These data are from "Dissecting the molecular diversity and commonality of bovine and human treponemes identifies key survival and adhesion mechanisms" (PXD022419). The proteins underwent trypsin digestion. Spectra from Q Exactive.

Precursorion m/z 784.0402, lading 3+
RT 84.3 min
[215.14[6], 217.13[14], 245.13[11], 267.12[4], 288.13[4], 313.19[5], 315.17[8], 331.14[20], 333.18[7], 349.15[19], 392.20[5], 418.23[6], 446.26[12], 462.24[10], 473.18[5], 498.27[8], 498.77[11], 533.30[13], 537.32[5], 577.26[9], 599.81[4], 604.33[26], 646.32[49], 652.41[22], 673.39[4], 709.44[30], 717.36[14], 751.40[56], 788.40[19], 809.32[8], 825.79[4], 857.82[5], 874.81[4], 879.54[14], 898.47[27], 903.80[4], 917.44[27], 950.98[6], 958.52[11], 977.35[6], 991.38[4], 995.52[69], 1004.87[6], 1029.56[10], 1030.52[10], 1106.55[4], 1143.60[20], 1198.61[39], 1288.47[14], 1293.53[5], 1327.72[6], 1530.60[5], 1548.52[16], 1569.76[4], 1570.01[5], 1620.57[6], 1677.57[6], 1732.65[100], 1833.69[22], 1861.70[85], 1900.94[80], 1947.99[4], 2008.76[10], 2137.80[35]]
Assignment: [Carbamyl]-ASFIDMVDETPAIEAAPMAAEK (confidence 0.40)
Measured neutral mass: 2349.099 Da
Peaks accounted for: {"y6+": 646.32, "y12+": 1198.61, "y9+": 917.44, "b3-H2O+": 331.14, "y8+": 788.40, "b3+": 349.15, "y7+": 717.36, "y10+": 1030.52, "b4+": 462.24, "b5+": 577.26, "y4+": 418.23, "y12++": 599.81}